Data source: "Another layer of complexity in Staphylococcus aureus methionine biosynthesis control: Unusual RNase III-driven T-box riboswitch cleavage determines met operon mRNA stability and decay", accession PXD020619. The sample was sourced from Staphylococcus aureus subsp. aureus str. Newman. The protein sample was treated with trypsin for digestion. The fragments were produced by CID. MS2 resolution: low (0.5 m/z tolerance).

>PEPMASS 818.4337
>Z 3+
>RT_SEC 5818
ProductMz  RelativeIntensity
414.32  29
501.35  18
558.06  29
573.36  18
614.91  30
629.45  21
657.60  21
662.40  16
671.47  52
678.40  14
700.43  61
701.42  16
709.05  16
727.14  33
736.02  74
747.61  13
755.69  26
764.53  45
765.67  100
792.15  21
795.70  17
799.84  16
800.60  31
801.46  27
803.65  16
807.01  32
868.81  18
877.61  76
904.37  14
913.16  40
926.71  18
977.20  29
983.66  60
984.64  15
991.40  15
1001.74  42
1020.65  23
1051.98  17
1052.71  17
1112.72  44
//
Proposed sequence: GGVHTPELHADNLEGILAQSPGLK
P(correct): 99%
Mods: none | Elemental formula: C107H173N31O35 | Precursor mass error: +3.4 ppm | Intensity explained: 66% | Bonds covered: 13 of 23 | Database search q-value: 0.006 | Measured neutral mass: 2452.279 Da | Order not fixed by the main ion series: G1-V3, P6-E7, L8-D11, P21-K24
Ion assignments: y4 (414.32), y5 (501.35), b11^2+ (558.06), b12^2+ (614.91), y6 (629.45), b13^2+ (671.47), b7 (678.40), y7 (700.43), y7 M+1 (701.42), b14-H2O^2+ (727.14), b14^2+ (736.02), y21^3+ (747.61), b15^2+ (764.53), b17^2+ (877.61), b18^2+ (913.16), y9 (926.71), b19^2+ (977.20), y10 (983.66), y10 M+1 (984.64), y19^2+ (1001.74), b20^2+ (1020.65), y20^2+ (1051.98), y11 (1112.72)